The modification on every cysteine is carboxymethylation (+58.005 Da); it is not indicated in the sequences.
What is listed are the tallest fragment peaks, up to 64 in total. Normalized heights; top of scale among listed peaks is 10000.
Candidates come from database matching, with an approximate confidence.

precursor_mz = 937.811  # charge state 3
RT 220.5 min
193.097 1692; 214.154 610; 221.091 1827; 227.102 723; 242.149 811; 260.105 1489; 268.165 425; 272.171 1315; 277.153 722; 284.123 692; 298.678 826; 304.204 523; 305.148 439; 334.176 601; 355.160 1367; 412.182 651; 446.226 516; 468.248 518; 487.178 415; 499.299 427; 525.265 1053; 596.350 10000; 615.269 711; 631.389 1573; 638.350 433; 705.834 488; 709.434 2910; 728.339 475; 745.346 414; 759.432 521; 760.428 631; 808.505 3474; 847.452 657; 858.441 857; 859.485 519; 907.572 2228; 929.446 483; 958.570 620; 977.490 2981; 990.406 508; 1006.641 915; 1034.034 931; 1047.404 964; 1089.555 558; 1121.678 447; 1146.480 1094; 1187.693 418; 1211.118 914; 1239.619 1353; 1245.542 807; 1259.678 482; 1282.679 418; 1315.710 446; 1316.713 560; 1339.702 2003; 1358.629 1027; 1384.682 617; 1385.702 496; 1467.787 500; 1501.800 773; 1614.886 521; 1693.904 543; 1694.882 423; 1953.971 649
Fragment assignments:
a2: 193.10
int. QL-CO: 214.15
b2: 221.09
int. PE: 227.10
int. QL: 242.15
int. LGP: 268.17
y2: 272.17
int. YL: 277.15
int. GPE: 284.12
y6^2: 298.68
b3: 334.18
int. PEQ: 355.16
int. GPEQ: 412.18
y5: 499.30
y6: 596.35
y7: 709.43
b7: 745.35
y8: 808.51
b8: 858.44
y9: 907.57
y18^2: 977.49
y10: 1006.64
y19^2: 1034.03
y20-NH3^2: 1089.56
y22^2: 1211.12
y23^2: 1239.62
y12: 1282.68
y13: 1339.70
y14: 1467.79
y18: 1953.97
Candidates, best first:
* GYLGPEQLPDCLKGCDVVVIPAGVPR [secure, 99%]
Modifications: only the fixed ones
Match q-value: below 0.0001
Precursor neutral mass: 2810.411 Da

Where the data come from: Species listed for the study: Callithrix jacchus and Mus musculus. Sample details: health: normal; time: adult; extract: postsynaptic density fraction. Digestion: trypsin. The measurements used Q Exactive HF-X as the mass spectrometer and HCD for fragmentation.